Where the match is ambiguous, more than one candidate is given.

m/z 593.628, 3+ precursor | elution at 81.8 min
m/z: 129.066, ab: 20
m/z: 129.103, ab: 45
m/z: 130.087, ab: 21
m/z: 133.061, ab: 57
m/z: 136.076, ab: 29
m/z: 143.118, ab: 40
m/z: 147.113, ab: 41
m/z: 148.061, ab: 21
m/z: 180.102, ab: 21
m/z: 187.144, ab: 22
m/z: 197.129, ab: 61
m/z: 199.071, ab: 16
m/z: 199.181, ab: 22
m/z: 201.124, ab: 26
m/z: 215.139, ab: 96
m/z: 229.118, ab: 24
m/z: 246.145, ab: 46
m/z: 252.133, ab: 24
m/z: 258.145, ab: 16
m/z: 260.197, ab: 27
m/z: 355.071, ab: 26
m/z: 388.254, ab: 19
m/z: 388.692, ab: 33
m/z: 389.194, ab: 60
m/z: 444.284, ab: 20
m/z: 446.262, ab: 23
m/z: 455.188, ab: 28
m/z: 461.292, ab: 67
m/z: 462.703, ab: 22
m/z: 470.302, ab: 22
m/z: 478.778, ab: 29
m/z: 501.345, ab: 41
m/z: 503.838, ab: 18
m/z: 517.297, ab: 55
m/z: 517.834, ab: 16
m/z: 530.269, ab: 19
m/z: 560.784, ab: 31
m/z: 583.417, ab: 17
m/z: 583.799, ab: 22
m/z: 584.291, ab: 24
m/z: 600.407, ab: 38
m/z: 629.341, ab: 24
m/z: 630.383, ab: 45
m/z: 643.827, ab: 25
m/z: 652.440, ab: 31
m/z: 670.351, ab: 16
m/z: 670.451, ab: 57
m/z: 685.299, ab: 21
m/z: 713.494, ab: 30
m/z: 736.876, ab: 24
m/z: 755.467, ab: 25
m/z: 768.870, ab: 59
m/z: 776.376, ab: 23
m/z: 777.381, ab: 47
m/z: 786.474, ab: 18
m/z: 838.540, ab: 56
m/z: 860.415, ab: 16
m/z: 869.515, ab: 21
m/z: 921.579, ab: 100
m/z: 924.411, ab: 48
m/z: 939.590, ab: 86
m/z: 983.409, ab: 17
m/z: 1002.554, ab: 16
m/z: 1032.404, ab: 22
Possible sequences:
  EISYM[Oxidation]HSEGVLAGELK	99%
PTMs: oxidation on M5; Elemental formula: C77H123N19O27S; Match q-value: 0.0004; Observed mass: 1777.862 Da; Order not shown by the fragments: E1-I2, S3-Y4, M5-H6, S7-E8, G9-V10, G13-E14
Assigned peaks:
y1 +K	147.113
y2 +L	260.197
y4 +GE	446.262
y5 +A	517.297
y6 +L	630.383
y8 +GV	786.474
y10 +SE	1002.554
y12^2+ +M[Oxidation]H	643.827
y14^2+ +SY	768.870
y1-18	129.103
y1-17	130.087
y14-64^2+	736.876
b9-18	1032.404
a2	215.139
Y immonium	136.076

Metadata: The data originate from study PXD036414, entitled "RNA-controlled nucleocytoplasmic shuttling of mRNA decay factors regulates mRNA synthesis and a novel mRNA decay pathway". The material is from Saccharomyces cerevisiae. Sample conditions: treatment: anti-FLAG pull-down (bait Xrn1-FLAG); extract: SDS-PAGE in-gel tryptic digest. Proteolysis was carried out with trypsin. Mass spectrometer Q Exactive, fragmentation HCD.